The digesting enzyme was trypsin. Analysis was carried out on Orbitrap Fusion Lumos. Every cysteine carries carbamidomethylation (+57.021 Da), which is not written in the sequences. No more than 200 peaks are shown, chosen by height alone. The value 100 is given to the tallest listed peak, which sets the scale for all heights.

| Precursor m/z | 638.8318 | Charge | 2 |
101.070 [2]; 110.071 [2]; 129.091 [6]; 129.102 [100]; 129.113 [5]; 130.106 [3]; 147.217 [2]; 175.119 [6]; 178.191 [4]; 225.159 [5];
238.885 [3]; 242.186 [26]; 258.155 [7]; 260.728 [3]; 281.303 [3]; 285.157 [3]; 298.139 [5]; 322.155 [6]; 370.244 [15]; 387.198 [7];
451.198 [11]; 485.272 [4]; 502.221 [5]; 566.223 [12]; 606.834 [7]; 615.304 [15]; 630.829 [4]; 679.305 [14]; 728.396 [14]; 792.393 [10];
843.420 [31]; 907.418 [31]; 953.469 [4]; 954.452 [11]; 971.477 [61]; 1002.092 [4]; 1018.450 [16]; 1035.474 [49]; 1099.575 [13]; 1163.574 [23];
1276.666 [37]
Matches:
  LKQDILDEM[+15.9949]R: 99%
Calculated monoisotopic mass: 1275.6493 Da
Precursor error: -0.2 ppm
Explained intensity: 64%
Cleavages seen: 9 of 9
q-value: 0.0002
Observed mass: 1275.649 Da
Residues whose order the peaks leave open: none
Ions assigned: 971.477 -> y8-CH4SO, 1035.474 -> y8, 907.418 -> y7, 843.420 -> y7-CH4SO, 242.186 -> b2, 1163.574 -> y9, 1018.450 -> y8-NH3, 370.244 -> b3, 728.396 -> y6-CH4SO, 679.305 -> y5, 1099.575 -> y9-CH4SO, 566.223 -> y4, 451.198 -> y3, 792.393 -> y6, 606.834 -> prec-CH4SO^2, 387.198 -> y3-CH4SO, 258.155 -> y2-CH4SO, 175.119 -> y1, 322.155 -> y2, 129.113 -> imm(R), 225.159 -> b2-NH3, 485.272 -> b4, 101.070 -> imm(Q)